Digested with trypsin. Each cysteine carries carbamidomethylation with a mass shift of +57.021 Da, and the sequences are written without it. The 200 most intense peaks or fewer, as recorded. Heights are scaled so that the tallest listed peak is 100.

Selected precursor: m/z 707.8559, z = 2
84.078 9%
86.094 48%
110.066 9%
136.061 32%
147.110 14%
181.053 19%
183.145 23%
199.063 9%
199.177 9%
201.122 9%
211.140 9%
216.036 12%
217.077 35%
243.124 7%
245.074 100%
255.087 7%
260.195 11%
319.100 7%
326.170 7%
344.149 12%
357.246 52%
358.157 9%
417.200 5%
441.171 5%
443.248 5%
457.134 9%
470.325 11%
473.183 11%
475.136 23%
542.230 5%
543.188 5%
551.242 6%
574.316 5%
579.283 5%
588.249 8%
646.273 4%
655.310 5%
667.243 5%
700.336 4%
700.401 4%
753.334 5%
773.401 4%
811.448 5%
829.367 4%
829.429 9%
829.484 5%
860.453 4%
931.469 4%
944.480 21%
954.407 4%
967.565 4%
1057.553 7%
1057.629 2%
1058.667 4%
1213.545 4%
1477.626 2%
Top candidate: DEIIDEDDLPIK
How sure: very high
Modifications: none; Chemical formula: C61H99N13O25; Theoretical neutral mass: 1413.6875 Da; Precursor error: +6.9 ppm; Explained intensity: 58%; Bond coverage: 9 of 11; Observed mass: 1413.697 Da; Order not shown by the fragments: D1-E2
Assigned peaks: 84.078 imm. K-NH3, 86.094 imm. L/I, 147.110 y1+, 183.145 LP-CO internal, 211.140 LP internal, 217.077 a2+, 245.074 b2+, 260.195 y2+, 326.170 DLP internal, 357.246 y3+, 358.157 b3+, 470.325 y4+, 473.183 IDED internal, 700.401 y6+, 811.448 y7-H2O+, 829.429 y7+, 944.480 y8+, 1057.553 y9+